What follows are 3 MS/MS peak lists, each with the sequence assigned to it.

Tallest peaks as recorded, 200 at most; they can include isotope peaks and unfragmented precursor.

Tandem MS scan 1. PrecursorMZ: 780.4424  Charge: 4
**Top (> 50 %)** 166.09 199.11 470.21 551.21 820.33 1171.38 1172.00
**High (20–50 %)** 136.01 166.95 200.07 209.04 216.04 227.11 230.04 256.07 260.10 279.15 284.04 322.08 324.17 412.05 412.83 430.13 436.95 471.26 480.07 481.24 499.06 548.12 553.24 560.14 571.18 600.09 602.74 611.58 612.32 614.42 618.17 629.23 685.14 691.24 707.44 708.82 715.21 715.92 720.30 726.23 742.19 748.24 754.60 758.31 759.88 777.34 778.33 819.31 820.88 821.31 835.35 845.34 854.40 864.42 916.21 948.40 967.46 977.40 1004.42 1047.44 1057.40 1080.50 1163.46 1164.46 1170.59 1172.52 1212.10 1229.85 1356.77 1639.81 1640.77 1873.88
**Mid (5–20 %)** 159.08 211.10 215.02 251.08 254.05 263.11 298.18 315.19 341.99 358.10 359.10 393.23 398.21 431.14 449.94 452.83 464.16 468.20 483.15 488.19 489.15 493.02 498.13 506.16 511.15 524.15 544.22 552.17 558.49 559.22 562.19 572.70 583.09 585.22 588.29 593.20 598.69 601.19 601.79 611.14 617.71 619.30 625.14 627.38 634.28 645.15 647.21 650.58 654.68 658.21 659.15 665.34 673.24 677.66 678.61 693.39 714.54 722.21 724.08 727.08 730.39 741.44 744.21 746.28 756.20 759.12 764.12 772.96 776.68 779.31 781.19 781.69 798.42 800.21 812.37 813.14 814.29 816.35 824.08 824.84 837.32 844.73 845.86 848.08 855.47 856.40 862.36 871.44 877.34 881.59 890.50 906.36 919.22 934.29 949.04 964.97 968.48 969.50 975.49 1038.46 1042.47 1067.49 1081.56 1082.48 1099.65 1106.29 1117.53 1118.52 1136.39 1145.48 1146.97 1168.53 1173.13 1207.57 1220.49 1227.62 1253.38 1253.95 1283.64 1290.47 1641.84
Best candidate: LLSAALHAPSVGFSQPWEFIIIRDPLIK, 0.99
Identified fragments: 159.08: Imm-W; 199.11: a2; 209.04: b2-18; 227.11: b2; 260.10: y2; 470.21: y4; 471.26: y4 13C; 551.21: b6-18; 552.17: b6-18 13C; 559.22: b12^2; 585.22: y5; 741.44: y6; 777.34: b8; 820.33: y13^2; 854.40: y7; 855.47: y7 13C; 967.46: y8; 1042.47: b11-18; 1117.53: b12; 1171.38: y20^2; 1227.62: y10; 1356.77: y11; 1639.81: y13; 1640.77: y13 13C

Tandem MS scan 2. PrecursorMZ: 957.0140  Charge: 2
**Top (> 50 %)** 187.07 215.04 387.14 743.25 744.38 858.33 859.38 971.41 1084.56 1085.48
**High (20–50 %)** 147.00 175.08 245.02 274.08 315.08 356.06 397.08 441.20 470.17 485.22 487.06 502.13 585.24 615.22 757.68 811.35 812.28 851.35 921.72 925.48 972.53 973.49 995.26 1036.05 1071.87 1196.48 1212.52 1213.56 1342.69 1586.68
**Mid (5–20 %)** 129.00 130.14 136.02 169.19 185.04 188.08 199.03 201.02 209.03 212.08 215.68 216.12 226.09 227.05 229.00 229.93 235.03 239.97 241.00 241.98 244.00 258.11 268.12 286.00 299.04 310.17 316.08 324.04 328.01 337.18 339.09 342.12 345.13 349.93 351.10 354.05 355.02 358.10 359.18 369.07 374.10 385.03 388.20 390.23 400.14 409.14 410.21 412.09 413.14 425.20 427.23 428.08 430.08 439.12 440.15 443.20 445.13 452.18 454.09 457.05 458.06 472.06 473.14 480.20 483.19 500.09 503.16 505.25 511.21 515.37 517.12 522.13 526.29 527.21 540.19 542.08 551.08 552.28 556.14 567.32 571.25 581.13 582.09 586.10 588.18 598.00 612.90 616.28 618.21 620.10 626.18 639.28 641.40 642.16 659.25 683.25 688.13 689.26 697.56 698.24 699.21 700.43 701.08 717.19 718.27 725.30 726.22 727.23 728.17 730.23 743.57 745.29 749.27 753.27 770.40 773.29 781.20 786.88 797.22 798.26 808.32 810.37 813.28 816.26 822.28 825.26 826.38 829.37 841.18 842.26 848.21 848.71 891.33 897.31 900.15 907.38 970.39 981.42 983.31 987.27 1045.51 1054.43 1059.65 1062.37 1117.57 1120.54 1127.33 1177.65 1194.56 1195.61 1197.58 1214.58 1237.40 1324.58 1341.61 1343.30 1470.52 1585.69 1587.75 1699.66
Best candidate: TLIDEEQLLDQLDIVR, 0.99
Identified fragments: 175.08: y1; 187.07: a2; 215.04: b2; 274.08: y2; 310.17: b3-18; 328.01: b3; 387.14: y3; 388.20: y3 13C; 425.20: b4-18; 443.20: b4; 502.13: y4; 503.16: y4 13C; 615.22: y5; 616.28: y5 13C; 683.25: b6-18; 725.30: y6-18; 743.25: y6; 811.35: b7-18; 858.33: y7; 971.41: y8; 972.53: y8 13C; 1084.56: y9; 1085.48: y9 13C; 1194.56: y10-18; 1212.52: y10; 1341.61: y11; 1585.69: y13

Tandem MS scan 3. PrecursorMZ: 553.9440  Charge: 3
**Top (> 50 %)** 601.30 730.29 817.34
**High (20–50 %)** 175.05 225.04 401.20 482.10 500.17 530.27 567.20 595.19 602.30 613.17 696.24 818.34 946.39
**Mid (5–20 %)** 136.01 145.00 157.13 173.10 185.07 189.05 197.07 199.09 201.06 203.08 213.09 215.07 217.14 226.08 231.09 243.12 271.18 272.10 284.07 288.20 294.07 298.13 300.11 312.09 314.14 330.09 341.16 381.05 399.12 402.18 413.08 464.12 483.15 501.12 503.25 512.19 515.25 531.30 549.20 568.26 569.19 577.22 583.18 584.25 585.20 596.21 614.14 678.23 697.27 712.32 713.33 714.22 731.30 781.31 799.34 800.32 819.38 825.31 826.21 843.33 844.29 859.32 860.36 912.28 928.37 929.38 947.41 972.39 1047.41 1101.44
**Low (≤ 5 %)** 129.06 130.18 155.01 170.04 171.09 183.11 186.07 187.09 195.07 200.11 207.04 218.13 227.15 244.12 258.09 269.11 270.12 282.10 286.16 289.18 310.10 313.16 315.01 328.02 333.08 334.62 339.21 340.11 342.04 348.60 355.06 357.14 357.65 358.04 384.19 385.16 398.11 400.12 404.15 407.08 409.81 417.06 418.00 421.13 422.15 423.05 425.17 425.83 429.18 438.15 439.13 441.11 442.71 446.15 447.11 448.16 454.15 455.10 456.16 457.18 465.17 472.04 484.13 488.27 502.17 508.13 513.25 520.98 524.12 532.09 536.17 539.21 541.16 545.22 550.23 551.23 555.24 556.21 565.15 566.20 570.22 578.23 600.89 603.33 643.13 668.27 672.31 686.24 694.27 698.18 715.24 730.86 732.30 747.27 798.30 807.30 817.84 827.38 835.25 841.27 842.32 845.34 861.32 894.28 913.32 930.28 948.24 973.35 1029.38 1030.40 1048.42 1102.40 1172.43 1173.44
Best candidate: SHSSTITESEAELIR, 0.99
Identified fragments: 175.05: y1; 201.06: y3^2; 225.04: b2; 271.18: y2-17; 288.20: y2; 312.09: b3; 381.05: b4-18; 399.12: b4; 400.12: b4 13C; 401.20: y3; 402.18: y3 13C; 482.10: b5-18; 483.15: b5-18 13C; 500.17: b5; 501.12: b5 13C; 512.19: y4-18; 530.27: y4; 531.30: y4 13C; 585.20: a6; 595.19: b6-18; 596.21: b6-18 13C; 601.30: y5; 602.30: y5 13C; 613.17: b6; 614.14: b6 13C; 696.24: b7-18; 697.27: b7-18 13C; 712.32: y6-18; 714.22: b7; 715.24: b7 13C; 730.29: y6; 799.34: y7-18; 817.34: y7; 843.33: b8; 928.37: y8-18; 946.39: y8; 947.41: y8 13C; 1047.41: y9; 1048.42: y9 13C

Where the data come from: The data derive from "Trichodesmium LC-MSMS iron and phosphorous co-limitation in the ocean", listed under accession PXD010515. organism=Trichodesmium erythraeum IMS101. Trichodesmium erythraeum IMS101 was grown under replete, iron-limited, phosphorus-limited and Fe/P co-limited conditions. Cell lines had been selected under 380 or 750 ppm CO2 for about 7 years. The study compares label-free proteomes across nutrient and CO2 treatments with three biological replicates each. The digesting enzyme was trypsin. Note that the instrument was Orbitrap Fusion. Fragment tolerance: 0.5 m/z.